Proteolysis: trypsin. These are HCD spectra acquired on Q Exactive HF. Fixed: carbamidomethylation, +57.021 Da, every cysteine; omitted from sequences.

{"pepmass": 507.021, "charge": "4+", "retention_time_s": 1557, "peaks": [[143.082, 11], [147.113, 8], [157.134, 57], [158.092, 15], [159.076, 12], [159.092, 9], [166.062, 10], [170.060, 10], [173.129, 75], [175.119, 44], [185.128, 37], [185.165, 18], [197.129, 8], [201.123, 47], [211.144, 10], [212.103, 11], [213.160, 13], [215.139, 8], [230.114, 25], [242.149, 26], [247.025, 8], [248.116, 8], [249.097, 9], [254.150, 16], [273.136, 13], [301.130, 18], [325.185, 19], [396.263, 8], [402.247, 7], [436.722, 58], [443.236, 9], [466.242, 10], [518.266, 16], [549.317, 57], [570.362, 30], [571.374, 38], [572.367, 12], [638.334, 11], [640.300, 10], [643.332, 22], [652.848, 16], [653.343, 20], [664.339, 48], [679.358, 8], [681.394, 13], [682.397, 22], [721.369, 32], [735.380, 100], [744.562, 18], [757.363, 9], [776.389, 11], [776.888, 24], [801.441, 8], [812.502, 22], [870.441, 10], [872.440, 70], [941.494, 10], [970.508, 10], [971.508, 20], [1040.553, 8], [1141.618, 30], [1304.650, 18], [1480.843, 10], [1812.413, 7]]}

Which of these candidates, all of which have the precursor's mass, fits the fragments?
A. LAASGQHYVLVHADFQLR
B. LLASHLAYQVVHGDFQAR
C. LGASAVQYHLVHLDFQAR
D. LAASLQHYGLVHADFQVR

Option: D; peptide: LAASLQHYGLVHADFQVR. Per candidate, the matched b and y ions number 3 for A, 1 for B, 3 for C and 14 for D.

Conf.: 99%
Fragment matches:
  175.119 y1
  402.247 y3
  549.317 y4
  664.339 y5
  735.380 y6
  872.440 y7
  436.722 y7^2
  971.508 y8
  1141.618 y10
  1304.650 y11
  652.848 y11^2
  721.369 y12^2
  443.236 y15^4
  185.128 b2
  941.494 b9
  158.092 y1-NH3
  776.389 y13-H2O^2
  776.888 y13-NH3^2
  325.185 b4-H2O
  157.134 a2
  143.082 AA internal
  159.076 AS internal
  173.129 SL-CO internal
  185.165 LV-CO internal
  201.123 SL internal
  212.103 AAS-H2O internal
  213.160 LV internal
  230.114 AAS internal
  242.149 LQ internal
  273.136 HY-CO internal
  301.130 HY internal
  466.242 SLQH internal